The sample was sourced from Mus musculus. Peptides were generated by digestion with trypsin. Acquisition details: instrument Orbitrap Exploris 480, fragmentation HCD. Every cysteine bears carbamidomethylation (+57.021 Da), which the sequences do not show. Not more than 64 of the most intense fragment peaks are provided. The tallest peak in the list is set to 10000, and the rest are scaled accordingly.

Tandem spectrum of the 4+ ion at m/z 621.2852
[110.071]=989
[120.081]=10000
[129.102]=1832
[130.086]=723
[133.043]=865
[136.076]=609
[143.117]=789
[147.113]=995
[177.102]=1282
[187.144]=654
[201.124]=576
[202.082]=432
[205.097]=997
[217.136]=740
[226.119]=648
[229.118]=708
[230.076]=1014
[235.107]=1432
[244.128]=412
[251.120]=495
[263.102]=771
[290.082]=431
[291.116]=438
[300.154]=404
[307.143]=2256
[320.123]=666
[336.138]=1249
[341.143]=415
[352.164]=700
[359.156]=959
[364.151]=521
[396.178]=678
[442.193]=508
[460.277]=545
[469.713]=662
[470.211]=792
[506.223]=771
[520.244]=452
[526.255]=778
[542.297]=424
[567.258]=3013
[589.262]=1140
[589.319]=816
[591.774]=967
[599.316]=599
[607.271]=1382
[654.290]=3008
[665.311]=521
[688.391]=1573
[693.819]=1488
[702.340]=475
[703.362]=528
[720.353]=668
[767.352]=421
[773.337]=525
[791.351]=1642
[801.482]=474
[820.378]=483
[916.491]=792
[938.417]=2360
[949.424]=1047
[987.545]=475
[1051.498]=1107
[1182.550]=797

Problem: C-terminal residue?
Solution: Residue: lysine (K).

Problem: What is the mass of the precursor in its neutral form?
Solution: Multiplying (m/z − 1.00728) by 4 gives a neutral mass of 2481.112 Da.

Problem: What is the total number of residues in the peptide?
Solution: Residue count: 20.

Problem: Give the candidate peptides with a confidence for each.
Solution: DKDFTLNDFGFMIFHSPYCK
Estimated confidence: high

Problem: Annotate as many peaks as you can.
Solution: 147.113 -> y_1; 307.143 -> y_2; 470.211 -> y_3; 567.258 -> y_4; 654.290 -> y_5; 791.351 -> y_6; 396.178 -> y_6^2+; 938.417 -> y_7; 469.713 -> y_7^2+; 1051.498 -> y_8; 526.255 -> y_8^2+; 1182.550 -> y_9; 591.774 -> y_9^2+; 665.311 -> y_10^2+; 693.819 -> y_11^2+; 767.352 -> y_12^2+; 244.128 -> b_2; 359.156 -> b_3; 506.223 -> b_4; 607.271 -> b_5; 720.353 -> b_6; 949.424 -> b_8; 129.102 -> y_1-H2O; 130.086 -> y_1-NH3; 773.337 -> y_6-H2O; 226.119 -> b_2-H2O; 341.143 -> b_3-H2O; 589.262 -> b_5-H2O; 702.340 -> b_6-H2O; 352.164 -> b_6-NH3^2+; 177.102 -> int(FG-CO); 202.082 -> int(ND-CO); 205.097 -> int(FG); 230.076 -> int(ND); 235.107 -> int(DF-CO); 263.102 -> int(DF); 320.123 -> int(DFG); 336.138 -> int(GFM); 364.151 -> int(DFT); 110.071 -> Imm-H; 120.081 -> Imm-F; 133.043 -> Imm-C(cam); 136.076 -> Imm-Y
Another precursor seems to contribute: GLCESVVEADLVEALEK, charge 3, m/z 620.98; its peaks: 460.277 -> y_4; 589.319 -> y_5; 688.391 -> y_6; 916.491 -> y_8